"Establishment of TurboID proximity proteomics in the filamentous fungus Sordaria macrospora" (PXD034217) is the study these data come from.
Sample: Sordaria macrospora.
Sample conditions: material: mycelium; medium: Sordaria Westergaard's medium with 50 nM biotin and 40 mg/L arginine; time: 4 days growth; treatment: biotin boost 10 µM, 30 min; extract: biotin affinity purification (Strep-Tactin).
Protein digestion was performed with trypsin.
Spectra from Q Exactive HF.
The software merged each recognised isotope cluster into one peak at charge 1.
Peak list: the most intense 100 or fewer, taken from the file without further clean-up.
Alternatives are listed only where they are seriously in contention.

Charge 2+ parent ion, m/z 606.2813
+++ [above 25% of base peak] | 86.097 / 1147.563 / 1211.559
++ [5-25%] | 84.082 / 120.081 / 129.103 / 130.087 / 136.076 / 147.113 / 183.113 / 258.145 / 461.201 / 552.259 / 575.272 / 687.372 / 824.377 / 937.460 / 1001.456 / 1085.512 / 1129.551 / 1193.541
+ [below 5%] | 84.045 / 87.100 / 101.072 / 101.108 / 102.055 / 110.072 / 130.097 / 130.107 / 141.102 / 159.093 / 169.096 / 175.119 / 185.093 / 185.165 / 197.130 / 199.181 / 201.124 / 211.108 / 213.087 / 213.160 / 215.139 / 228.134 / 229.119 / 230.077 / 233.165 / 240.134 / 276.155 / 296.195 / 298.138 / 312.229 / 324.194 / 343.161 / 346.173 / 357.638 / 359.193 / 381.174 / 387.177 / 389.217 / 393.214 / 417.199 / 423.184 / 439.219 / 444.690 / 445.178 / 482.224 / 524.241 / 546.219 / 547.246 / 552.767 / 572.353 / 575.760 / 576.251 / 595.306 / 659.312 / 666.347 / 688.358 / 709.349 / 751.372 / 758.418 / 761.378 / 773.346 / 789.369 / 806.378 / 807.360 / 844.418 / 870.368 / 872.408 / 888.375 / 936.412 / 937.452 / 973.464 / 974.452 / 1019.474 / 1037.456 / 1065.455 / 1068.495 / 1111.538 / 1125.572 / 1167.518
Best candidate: KHHEQEM(+15.99)EK
Probability: 0.35
Alternatives: nothing close
Ions assigned:
m/z 1211.559: precursor
m/z 147.113: y1
m/z 1001.456: b8-CH4SO
m/z 84.082: imm. K-NH3
m/z 129.103: y1-H2O
m/z 130.087: y1-NH3
m/z 258.145: y2-H2O
m/z 102.055: imm. E
m/z 276.155: y2
m/z 110.072: imm. H
m/z 1065.455: b8
m/z 84.045: imm. E-H2O
m/z 1037.456: a8
m/z 936.412: b7
m/z 789.369: b6
m/z 761.378: a6
m/z 872.408: b7-CH4SO
m/z 359.193: y3-CH4SO
m/z 101.108: a1
m/z 101.072: imm. Q
m/z 130.107: y1-H2O iso1